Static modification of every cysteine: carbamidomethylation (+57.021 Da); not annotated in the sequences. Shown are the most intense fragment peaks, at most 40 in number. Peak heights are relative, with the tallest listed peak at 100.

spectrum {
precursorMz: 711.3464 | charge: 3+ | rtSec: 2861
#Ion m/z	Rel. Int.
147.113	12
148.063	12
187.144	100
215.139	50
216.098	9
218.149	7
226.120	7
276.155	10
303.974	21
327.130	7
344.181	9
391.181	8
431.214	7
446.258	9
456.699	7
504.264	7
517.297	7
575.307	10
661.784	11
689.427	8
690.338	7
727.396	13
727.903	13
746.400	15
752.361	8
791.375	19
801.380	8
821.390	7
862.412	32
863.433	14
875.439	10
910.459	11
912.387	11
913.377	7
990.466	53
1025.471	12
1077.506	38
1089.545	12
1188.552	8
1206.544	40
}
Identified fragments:
- y1 +K, 147.113
- y2 +A, 218.149
- y4 +VE, 446.258
- y5 +A, 517.297
- y7 +TQ, 746.400
- y8 +E, 875.439
- y9 +D, 990.466
- y10 +V, 1089.545
- y15-NH3^2+, 821.390
- b7-H2O, 752.361
- b8-H2O, 912.387
- b8-NH3, 913.377
- b8-H2O^2+, 456.699
- b9-H2O, 1025.471
Match: EESKPQACLVDETQAVEAK
Match confidence: fairly high
Modified residues: only the fixed ones
Intensity explained: 27%
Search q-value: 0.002
Protein: A-kinase anchoring protein 12 (AKAP12, A0A3Q1MSB2)
Order taken from the database: E1-L9, T13-Q14, V16-E17
Probable co-eluting peptide: TIESQATDALDEK, charge 2, m/z 710.84; its peaks: b2 215.139, y2 276.155, b3 344.181, y3 391.181, b4 431.214, y4 504.264, y7 791.375, y8 862.412, y10 1077.506, y11 1206.544

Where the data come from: Species of origin: Bos taurus. Sample conditions: material: hypothalamic arcuate nucleus. The proteins underwent trypsin digestion. Spectra were acquired by HCD fragmentation; the instrument was Q Exactive HF.